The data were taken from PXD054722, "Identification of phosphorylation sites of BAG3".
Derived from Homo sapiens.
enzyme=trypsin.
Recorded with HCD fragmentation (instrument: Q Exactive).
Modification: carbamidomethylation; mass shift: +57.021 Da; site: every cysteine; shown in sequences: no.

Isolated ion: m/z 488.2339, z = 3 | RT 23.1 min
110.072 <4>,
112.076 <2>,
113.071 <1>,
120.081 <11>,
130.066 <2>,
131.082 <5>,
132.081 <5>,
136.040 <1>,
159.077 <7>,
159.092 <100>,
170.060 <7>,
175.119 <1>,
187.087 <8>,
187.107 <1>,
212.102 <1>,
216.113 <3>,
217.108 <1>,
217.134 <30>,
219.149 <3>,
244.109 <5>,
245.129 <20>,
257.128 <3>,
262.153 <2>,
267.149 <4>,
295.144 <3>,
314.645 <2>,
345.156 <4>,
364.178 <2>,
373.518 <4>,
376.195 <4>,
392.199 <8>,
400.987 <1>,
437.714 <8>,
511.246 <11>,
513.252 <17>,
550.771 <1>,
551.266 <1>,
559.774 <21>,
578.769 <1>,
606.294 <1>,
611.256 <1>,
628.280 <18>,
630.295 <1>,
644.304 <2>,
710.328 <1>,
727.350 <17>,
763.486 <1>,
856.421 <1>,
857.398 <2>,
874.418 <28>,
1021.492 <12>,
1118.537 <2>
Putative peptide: TGWPFFVDHNSR, probability 0.99
Modifications: none; Calculated monoisotopic mass: 1461.6789 Da; Intensity explained: 90%; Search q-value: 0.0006; Organism: Homo sapiens; Neutral mass: 1461.680 Da; Peptide ends: one end was not made by the enzyme; Order not fixed by the main ion series: T1-G2
Marked peaks:
ion	m/z
y1 +R	175.119
y2 +S	262.153
y3 +N	376.195
y4 +H	513.252
y4++	257.128
y5 +D	628.280
y5++	314.645
y6 +V	727.350
y6++	364.178
y7 +F	874.418
y7++	437.714
y8 +F	1021.492
y8++	511.246
y9 +P	1118.537
y9++	559.774
y9+++	373.518
b2 +TG	159.077
b3 +W	345.156
y5-NH3	611.256
y6-NH3	710.328
y7-NH3	857.398
y9-H2O++	550.771
y9-NH3++	551.266
y10-NH3++	644.304
a2	131.082
int GW-CO	216.113
int PF-CO	217.134
int GW	244.109
int PF	245.129
int FF-CO	267.149
int FF	295.144
int PFF	392.199
int PFFVD	606.294
immonium H	110.072
immonium F	120.081
immonium W	159.092